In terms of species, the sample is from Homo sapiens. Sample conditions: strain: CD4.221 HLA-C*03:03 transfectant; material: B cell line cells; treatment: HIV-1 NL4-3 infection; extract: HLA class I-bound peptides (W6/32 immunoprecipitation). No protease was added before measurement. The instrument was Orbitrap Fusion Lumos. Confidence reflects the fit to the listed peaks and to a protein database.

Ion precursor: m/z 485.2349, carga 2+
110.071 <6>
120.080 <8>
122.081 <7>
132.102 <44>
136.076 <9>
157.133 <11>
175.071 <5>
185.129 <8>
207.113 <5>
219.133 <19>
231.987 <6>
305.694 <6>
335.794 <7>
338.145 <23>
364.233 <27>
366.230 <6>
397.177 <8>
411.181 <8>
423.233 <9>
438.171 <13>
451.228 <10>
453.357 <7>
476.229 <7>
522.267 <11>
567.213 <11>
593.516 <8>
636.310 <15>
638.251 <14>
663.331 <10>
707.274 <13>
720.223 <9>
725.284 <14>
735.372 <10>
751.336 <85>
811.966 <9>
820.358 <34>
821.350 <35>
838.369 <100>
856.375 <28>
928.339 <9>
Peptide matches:
  IAEHANDSL (confidence 99%)
Modifications: none
Formula: C40H64N12O16
Calculated monoisotopic mass: 968.4563 Da
Cleavages seen: 7 of 8
Protein: Electron transfer flavoprotein subunit alpha, mitochondrial (ETFA, P13804)
Measured neutral mass: 968.455 Da
Peak assignments:
110.071 imm. H
132.102 y1
157.133 a2
185.129 b2
219.133 y2
338.145 internal AEH
423.233 a4
438.171 internal HAND
451.228 b4
476.229 precursor-H2O^2+
522.267 b5
636.310 b6
751.336 b7
820.358 b8-H2O
821.350 b8-NH3
838.369 b8
856.375 y8